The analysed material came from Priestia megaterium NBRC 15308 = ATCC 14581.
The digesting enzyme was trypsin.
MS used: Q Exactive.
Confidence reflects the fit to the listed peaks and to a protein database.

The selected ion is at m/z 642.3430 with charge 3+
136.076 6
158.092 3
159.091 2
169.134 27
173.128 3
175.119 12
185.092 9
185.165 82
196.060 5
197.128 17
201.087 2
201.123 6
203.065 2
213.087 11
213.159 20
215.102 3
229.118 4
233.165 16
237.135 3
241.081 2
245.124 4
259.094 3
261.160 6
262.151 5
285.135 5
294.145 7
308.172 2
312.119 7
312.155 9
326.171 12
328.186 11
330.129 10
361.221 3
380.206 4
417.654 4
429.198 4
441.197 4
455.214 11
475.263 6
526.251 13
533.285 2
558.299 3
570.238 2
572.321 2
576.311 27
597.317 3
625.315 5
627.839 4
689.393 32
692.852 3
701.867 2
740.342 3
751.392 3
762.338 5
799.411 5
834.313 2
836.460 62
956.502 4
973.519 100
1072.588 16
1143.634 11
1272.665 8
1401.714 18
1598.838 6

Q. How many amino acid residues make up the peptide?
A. The peptide has 17 residues.

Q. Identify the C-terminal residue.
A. That is arginine (R).

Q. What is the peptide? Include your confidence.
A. IVDPVEEAVHFITNVSR
Match probability: 99%

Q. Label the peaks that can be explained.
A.
  175.119 y1
  262.151 y2
  361.221 y3
  475.263 y4
  576.311 y5
  689.393 y6
  836.460 y7
  973.519 y8
  1072.588 y9
  1143.634 y10
  572.321 y10++
  1272.665 y11
  1401.714 y12
  799.411 y14++
  533.285 y14+++
  213.159 b2
  328.186 b3
  158.092 y1-NH3
  245.124 y2-NH3
  558.299 y5-H2O
  956.502 y8-NH3
  627.839 y11-H2O++
  692.852 y12-NH3++
  185.165 a2
  169.134 int PV-CO
  185.092 int DP-CO
  197.128 int PV
  201.087 int EA
  201.123 int VE-CO
  213.087 int DP
  215.102 int VD
  229.118 int VE
  233.165 int FI-CO
  237.135 int VH
  241.081 int EE-H2O
  259.094 int EE
  261.160 int FI
  285.135 int HF
  308.172 int AVH
  312.119 int EEA-H2O
  312.155 int VDP
  326.171 int PVE
  330.129 int EEA
  429.198 int VEEA
  441.197 int DPVE
  455.214 int PVEE
  526.251 int PVEEA
  625.315 int PVEEAV